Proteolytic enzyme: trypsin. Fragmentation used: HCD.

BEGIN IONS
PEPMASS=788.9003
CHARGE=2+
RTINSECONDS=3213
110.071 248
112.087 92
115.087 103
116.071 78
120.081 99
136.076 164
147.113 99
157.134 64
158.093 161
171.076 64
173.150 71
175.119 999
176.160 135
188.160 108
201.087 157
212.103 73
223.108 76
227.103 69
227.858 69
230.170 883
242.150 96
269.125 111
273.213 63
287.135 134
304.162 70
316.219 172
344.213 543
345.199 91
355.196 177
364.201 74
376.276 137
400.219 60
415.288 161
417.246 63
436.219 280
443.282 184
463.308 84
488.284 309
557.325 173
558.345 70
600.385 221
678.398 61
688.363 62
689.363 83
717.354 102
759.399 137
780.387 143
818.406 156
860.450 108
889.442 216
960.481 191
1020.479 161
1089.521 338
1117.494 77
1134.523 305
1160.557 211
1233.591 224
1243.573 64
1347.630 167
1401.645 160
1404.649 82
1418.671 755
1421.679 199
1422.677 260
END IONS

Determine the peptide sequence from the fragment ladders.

Given a precursor m/z of 788.9003 and a charge of 2+, the neutral mass equals 1575.786 Da.

With water plus a proton (19.018) as the starting point, the y ladder from the C-terminus reads:
y1 175.119: +156.101 = R
y2 304.162: +129.043 = E
y3 417.246: +113.084 = L/I
y4 488.284: +71.038 = A
y6 688.363: +200.079 = a mass that would fit A + E
y7 759.399: +71.036 = A
y8 860.450: +101.051 = T
y9 1020.479: +160.029 = C(+57.02)
y10 1134.523: +114.044 = N
y11 1233.591: +99.068 = V
From the last y ion to the intact peptide (MH+): 343.20 = N with the terminal +229.16

b ladder (N-terminus first), start = proton (1.007):
b1 344.213: +343.206 = N with the terminal +229.16
b2 443.282: +99.069 = V
b3 557.325: +114.043 = N
b4 717.354: +160.029 = C(+57.02)
b5 818.406: +101.052 = T
b6 889.442: +71.036 = A
b7 960.481: +71.039 = A
b8 1089.521: +129.040 = E
b9 1160.557: +71.036 = A
(MH+ - H2O) less the final b ion: 398.23 = residues not identified by this step

Sequence matched: [TMT6plex]-NVNC[Carbamidomethyl]TAAEAIER (theoretical mass 1575.788 Da). Caveat: nothing in these steps tells L from I.

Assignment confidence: firm
Annotation: 175.119 y1, 230.170 tag ion, 344.213 b1, 1089.521 b8, 488.284 y4, 1134.523 y10, 1233.591 y11, 889.442 b6, 1160.557 b9, 960.481 b7, 443.282 b2, 557.325 b3, 316.219 a1, 158.093 y1-NH3, 415.288 a2, 1020.479 y9, 201.087 internal AE, 818.406 b5, 780.387 prec-NH3++, 759.399 y7, 287.135 y2-NH3, 860.450 y8, 717.354 b4, 112.087 immonium R-NH3, 689.363 a4, 1117.494 y10-NH3, 304.162 y2, 417.246 y3, 688.363 y6, 400.219 y3-NH3